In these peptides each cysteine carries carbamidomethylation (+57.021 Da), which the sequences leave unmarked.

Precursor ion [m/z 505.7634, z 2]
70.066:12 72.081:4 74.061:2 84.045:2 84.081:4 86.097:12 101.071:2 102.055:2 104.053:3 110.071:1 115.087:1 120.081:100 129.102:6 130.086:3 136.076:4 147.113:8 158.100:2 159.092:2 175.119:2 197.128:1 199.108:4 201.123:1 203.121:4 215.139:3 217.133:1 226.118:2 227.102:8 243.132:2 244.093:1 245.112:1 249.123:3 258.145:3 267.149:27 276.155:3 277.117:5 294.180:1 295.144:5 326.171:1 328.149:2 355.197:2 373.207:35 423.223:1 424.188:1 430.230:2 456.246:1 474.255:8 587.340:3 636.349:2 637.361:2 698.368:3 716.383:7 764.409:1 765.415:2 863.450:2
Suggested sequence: FFEITPEK
ID confidence: 75%
Close rivals: FFELTPEK - 20%
I/L variants: identical fragment masses.
Precursor neutral mass: 1009.512 Da
Peak identities for the leading candidate:
imm P	70.066
imm T	74.061
imm E-18	84.045
imm K-17	84.081
imm L/I	86.097
imm E	102.055
imm F	120.081
y1-18	129.102
y1-17	130.086
y1	147.113
internal-IT-18	197.128
internal-TP	199.108
internal-IT	215.139
internal-PE	227.102
internal-EI	243.132
internal-FE-28	249.123
y2-18	258.145
a2	267.149
y2	276.155
internal-FE	277.117
b2	295.144
internal-TPE	328.149
y3-18	355.197
y3	373.207
y7-18^2+	423.223
b3	424.188
y4-18	456.246
y4	474.255
y5	587.340
y6-18	698.368
y6	716.383
y7	863.450

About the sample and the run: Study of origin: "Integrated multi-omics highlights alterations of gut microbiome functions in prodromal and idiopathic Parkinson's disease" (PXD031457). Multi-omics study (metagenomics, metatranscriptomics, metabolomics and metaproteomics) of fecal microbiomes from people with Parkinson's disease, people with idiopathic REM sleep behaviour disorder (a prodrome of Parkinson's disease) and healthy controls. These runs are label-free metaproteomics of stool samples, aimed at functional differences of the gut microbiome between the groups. Recorded for this sample: organism: human gut metagenome; material: feces. The digesting enzyme was trypsin. Tandem mass spectra were obtained on Q Exactive HF.